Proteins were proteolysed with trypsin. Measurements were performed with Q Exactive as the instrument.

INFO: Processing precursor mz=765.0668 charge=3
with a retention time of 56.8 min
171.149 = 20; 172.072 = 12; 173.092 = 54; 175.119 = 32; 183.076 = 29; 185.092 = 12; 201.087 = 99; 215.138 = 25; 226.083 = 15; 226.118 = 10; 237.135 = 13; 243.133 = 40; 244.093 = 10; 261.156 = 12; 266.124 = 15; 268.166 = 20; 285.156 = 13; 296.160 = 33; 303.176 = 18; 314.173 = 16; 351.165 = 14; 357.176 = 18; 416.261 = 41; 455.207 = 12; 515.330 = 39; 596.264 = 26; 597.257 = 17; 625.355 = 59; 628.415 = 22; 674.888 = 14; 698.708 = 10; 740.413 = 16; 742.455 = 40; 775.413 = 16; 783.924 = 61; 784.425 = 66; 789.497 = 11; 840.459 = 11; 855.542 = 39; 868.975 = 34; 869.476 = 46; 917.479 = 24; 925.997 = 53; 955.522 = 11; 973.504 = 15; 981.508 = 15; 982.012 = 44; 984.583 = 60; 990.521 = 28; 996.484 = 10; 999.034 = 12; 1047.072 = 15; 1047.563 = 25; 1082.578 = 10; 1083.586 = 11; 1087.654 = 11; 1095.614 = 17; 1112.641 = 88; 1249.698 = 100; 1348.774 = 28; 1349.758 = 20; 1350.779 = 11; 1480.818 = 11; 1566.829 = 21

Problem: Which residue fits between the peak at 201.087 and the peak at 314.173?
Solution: They sit 113.086 apart, and that matches leucine or isoleucine (L/I) (residue mass 113.084).

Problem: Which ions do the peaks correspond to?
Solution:
175.119	y1 +R
303.176	y2 +Q
416.261	y3 +L
515.330	y4 +V
628.415	y5 +L
742.455	y6 +N
855.542	y7 +L
984.583	y8 +E
1112.641	y9 +Q
1249.698	y10 +H
625.355	y10++
1348.774	y11 +V
674.888	y11++
740.413	y12++ +M
1566.829	y13 +S
783.924	y13++
840.459	y14++ +I
868.975	y15++ +G
925.997	y16++ +N
990.521	y17++ +E
1082.578	y19++ +AL
201.087	b2 +EA
314.173	b3 +L
1095.614	y9-NH3
775.413	y13-NH3++
917.479	y16-NH3++
981.508	y17-H2O++
982.012	y17-NH3++
183.076	b2-H2O
296.160	b3-H2O
596.264	b6-H2O
597.257	b6-NH3
173.092	a2
172.072	internal-NG
215.138	internal-LE-CO
226.083	internal-EN-H2O
237.135	internal-VH
243.133	internal-LE
244.093	internal-EN
266.124	internal-HQ
285.156	internal-NGI
357.176	internal-LEN
455.207	internal-SMVH
784.425	y13++ isotope
869.476	y15++ isotope

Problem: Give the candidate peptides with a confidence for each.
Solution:
#1 EALENGISMVHQELNLVLQR (0.99)

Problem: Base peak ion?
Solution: Identity of m/z 1249.698: y10 - the last 10 residues (HQELNLVLQR), charge 1+.

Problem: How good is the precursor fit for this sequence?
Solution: With a calculated m/z of 765.0705, the error comes to -4.8 ppm.

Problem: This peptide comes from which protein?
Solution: Galactose/methyl galactoside import ATP-binding protein MglA (mglA, P23924, Salmonella typhimurium), residues 84 to 103; the same sequence is also encoded elsewhere (other genes: 1).